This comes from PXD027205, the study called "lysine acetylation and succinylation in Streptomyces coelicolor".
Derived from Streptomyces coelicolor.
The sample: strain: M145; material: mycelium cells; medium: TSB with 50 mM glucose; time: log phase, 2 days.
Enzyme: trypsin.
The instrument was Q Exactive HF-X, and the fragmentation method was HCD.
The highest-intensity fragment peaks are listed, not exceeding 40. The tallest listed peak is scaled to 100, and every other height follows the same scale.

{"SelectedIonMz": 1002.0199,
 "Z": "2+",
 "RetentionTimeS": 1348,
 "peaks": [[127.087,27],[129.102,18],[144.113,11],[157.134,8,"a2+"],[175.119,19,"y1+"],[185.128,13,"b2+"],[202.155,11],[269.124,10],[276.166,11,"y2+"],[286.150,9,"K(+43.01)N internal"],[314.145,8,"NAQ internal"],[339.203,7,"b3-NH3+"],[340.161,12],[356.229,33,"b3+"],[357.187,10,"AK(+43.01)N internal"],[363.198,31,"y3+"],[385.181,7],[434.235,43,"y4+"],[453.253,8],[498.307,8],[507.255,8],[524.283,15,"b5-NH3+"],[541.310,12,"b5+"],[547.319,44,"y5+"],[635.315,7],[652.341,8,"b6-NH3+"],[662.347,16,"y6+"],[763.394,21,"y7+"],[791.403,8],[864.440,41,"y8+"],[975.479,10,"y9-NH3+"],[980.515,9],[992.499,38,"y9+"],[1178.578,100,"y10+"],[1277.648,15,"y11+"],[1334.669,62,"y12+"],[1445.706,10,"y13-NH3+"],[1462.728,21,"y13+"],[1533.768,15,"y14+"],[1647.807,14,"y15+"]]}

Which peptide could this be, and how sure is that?
LAK(+43.01)NAQGVWQTTDIASTR - 90%